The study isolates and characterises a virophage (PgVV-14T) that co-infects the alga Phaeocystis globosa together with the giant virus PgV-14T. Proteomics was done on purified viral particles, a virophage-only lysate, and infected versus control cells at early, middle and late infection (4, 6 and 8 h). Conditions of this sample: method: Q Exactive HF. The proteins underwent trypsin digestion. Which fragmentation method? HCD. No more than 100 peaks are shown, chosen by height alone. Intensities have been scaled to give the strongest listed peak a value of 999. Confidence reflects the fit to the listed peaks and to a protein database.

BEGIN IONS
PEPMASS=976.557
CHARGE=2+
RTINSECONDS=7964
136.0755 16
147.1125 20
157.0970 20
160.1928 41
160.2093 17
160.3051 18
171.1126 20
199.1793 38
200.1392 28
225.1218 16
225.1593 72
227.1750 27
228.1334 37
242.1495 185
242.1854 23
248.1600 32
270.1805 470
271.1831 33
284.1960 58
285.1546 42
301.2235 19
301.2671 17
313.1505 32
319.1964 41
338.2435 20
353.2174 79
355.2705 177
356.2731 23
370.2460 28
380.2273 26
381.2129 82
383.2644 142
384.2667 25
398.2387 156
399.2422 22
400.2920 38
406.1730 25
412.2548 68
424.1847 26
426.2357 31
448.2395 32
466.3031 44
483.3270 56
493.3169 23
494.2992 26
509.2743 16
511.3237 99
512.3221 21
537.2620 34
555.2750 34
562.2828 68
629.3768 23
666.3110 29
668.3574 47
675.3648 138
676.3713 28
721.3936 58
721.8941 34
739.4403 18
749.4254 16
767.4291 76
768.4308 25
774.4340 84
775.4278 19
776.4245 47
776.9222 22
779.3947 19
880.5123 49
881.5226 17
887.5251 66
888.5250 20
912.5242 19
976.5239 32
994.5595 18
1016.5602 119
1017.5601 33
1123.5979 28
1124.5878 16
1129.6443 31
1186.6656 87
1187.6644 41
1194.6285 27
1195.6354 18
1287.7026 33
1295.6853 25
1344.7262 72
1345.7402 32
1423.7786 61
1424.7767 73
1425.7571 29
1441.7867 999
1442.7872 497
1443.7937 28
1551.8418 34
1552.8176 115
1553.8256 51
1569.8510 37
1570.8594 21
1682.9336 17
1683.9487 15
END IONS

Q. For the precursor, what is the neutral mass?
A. Using (m/z − 1.00728) × 2, the mass is 1951.099 Da.

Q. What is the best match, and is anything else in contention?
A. VGIIQPGTGIELVLNEATK
Certainty: almost certain

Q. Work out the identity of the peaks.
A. y1 at 147.11; y2 at 248.16; y3 at 319.20; y4 at 448.24; y5 at 562.28; y6 at 675.36; y7 at 774.43; y8 at 887.53; y9 at 1016.56; y10 at 1129.64; y11 at 1186.67; y12 at 1287.70; y13 at 1344.73; y14 at 1441.79; y14 2+ at 721.39; y15 at 1569.85; y16 at 1682.93; b2 at 157.10; b3 at 270.18; b4 at 383.26; b5 at 511.32; y14-H2O at 1423.78; y15-H2O at 1551.84; y15-NH3 at 1552.82; y15-H2O 2+ at 776.42; b5-H2O at 493.32; b5-NH3 at 494.30; a3 at 242.19; a4 at 355.27; a5 at 483.33; int GI at 171.11; int II-CO at 199.18; int LN-CO at 200.14; int II at 227.18; int LN at 228.13; int IQ at 242.15; int GII at 284.20; int PGTG at 313.15; int GIIQ at 412.25; int PGTGI at 426.24; int PGTGIE at 555.28; b3 isotope at 271.18; a4 isotope at 356.27; b4 isotope at 384.27; b5 isotope at 512.32; y6 isotope at 676.37; y14 2+ isotope at 721.89; y15-H2O 2+ isotope at 776.92; y8 isotope at 888.53; y9 isotope at 1017.56; y11 isotope at 1187.66; y13 isotope at 1345.74; y14-H2O isotope at 1424.78; y14 isotope at 1442.79; y14 2nd isotope at 1443.79; y15-NH3 isotope at 1553.83; y15 isotope at 1570.86; y16 isotope at 1683.95

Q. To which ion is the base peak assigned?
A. The peak at m/z 1441.7867 is the ion y14, which here means the last 14 residues (PGTGIELVLNEATK), charge 1+.

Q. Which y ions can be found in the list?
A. y1, y2, y3, y4, y5, y6, y7, y8, y9, y10, y11, y12, y13, y14, y15 and y16.

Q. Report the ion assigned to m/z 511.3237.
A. Peak at m/z 511.3237, assigned b5: the first 5 residues (VGIIQ), charge 1+.